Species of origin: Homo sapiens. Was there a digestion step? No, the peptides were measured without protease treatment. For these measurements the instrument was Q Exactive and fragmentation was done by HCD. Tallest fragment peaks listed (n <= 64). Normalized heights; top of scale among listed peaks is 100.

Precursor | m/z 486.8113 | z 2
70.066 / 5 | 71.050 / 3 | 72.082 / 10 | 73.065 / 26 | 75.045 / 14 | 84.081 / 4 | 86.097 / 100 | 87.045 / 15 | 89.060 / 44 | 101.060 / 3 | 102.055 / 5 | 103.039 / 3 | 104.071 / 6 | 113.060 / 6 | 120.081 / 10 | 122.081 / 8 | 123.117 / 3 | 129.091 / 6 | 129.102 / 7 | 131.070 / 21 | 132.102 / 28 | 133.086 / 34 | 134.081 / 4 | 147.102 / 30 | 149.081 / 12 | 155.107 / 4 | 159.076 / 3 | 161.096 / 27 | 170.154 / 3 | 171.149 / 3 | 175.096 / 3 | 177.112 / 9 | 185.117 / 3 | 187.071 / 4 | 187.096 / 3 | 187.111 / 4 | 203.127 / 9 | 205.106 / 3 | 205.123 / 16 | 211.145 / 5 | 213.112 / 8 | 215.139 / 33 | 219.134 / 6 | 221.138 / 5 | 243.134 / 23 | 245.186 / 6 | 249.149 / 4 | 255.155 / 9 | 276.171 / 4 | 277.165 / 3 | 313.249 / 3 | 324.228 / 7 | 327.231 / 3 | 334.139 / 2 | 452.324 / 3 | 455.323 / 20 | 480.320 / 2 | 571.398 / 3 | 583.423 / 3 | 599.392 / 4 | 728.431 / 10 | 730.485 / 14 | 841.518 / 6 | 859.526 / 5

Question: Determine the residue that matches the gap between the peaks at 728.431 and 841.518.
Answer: The two peaks differ by 113.087; this matches leucine or isoleucine (L/I), residue mass 113.084.

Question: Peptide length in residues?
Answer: Length: 8 residues.

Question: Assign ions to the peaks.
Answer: 132.102 = y1 +L, 245.186 = y2 +L, 455.323 = y4 +PL, 583.423 = y5 +K, 730.485 = y6 +F, 859.526 = y7 +E, 243.134 = b2 +LE, 728.431 = b6, 841.518 = b7 +L, 215.139 = a2, 324.228 = PLL internal, 452.324 = KPLL internal, 70.066 = imm(P), 84.081 = imm(K-NH3), 86.097 = imm(L/I), 102.055 = imm(E), 120.081 = imm(F)

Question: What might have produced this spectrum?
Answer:
- LEFKPLLL, 0.99